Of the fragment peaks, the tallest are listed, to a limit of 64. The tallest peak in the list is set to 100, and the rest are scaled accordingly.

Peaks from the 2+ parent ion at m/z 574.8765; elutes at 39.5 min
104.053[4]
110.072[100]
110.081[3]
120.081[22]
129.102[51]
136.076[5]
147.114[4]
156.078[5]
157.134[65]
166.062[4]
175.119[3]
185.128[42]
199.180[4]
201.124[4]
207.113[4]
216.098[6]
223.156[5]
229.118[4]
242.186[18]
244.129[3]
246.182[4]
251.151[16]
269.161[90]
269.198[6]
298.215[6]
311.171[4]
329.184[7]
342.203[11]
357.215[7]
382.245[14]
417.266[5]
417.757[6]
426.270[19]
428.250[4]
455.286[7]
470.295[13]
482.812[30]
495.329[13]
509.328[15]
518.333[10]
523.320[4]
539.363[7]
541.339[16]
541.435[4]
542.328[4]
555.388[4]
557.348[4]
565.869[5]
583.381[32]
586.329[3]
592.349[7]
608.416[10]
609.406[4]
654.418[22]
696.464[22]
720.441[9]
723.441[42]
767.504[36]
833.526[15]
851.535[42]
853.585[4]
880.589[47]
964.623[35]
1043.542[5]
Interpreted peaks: 269.161 y2, 382.245 y3, 495.329 y4, 608.416 y5, 723.441 y6, 851.535 y7, 426.270 y7^2+, 964.623 y8, 482.812 y8^2+, 539.363 y9^2+, 185.128 b2, 298.215 b3, 541.339 b5, 654.418 b6, 767.504 b7, 880.589 b8, 509.328 b9^2+, 251.151 y2-18, 833.526 y7-18, 417.266 y7-18^2+, 417.757 y7-17^2+, 523.320 b5-18, 157.134 a2, 565.869 p-18^2+, 201.124 int DI-28, 229.118 int DI, 242.186 int LK, 244.129 int KD, 342.203 int DIL, 357.215 int LKD, 455.286 int DILI, 470.295 int ILKD, 110.072 Imm-H
Possible sequences:
1. AILKDILIHL (0.99)
Modified residues: none
Formula: C55H97N13O13
Monoisotopic mass: 1147.7329 Da
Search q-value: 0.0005
From protein: Acetolactate synthase (ilvB, Q6LZH8)
Residues: 323-332
Species: Methanococcus maripaludis
Precursor neutral mass: 1147.738 Da
Specificity: one end was not made by the enzyme

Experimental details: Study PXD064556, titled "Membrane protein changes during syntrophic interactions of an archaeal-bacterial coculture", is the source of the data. The study covers Nitratidesulfovibrio vulgaris str. Hildenborough and Methanococcus maripaludis S2. Sample details: treatment: monoculture; material: whole cells; medium: CCMA medium, anaerobic, 37 °C; time: stationary phase. Proteins were subjected to digestion with trypsin. MS2 spectra: HCD, acquired on Orbitrap Exploris 480.